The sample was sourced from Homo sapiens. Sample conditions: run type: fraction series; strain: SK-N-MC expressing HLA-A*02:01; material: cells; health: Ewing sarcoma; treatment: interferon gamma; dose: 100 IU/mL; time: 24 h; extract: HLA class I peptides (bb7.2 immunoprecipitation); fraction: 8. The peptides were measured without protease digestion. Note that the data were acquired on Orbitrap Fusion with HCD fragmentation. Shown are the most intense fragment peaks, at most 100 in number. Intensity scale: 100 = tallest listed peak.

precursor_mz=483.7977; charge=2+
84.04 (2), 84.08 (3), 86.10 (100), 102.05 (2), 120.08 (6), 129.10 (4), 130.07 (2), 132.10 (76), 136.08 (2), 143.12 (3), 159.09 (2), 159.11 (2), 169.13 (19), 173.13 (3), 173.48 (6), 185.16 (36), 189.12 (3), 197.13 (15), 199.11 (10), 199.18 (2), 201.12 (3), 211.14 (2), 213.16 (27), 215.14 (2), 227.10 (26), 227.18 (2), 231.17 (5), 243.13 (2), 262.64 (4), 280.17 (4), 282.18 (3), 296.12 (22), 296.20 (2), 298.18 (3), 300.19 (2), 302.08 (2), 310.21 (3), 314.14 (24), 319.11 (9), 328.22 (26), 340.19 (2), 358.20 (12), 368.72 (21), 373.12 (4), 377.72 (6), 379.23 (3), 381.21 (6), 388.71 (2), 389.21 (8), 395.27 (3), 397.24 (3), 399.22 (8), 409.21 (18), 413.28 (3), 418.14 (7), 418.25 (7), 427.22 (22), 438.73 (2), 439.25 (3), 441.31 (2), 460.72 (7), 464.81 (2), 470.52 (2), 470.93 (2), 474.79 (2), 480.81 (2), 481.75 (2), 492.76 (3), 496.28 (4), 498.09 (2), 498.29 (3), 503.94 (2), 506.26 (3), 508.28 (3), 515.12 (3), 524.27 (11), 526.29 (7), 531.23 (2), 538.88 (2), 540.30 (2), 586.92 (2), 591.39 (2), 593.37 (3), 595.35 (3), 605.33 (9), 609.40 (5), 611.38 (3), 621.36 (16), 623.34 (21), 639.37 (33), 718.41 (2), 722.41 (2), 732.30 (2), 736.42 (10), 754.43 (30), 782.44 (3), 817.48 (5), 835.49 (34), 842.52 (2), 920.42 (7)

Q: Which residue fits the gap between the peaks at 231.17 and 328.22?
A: A residue mass of 97.05, that of proline (P), matches the observed gap of 97.05.

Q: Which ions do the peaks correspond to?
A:
132.10	y1 +L
231.17	y2 +V
328.22	y3 +P
441.31	y4 +L
754.43	y7 +PES
213.16	b2 +VL
310.21	b3 +P
439.25	b4 +E
526.29	b5 +S
639.37	b6 +L
736.42	b7 +P
835.49	b8 +V
508.28	b5-H2O
621.36	b6-H2O
718.41	b7-H2O
817.48	b8-H2O
185.16	a2
498.29	a5
611.38	a6
474.79	precursor-H2O 2+
169.13	int(PV-CO)
173.13	int(SL-CO)
197.13	int(PV)
199.11	int(PE-CO)
201.12	int(SL)
211.14	int(LP)
227.10	int(PE)
280.17	int(SLP-H2O)
296.12	int(PES-H2O)
298.18	int(SLP)
314.14	int(PES)
340.19	int(LPE)
397.24	int(SLPV)
427.22	int(LPES)
524.27	int(PESLP)
623.34	int(PESLPV)
84.04	immonium E-H2O
86.10	immonium L/I
102.05	immonium E

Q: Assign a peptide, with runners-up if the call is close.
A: VLPESLPVL (0.99)

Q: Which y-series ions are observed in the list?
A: y1, y2, y3, y4 and y7.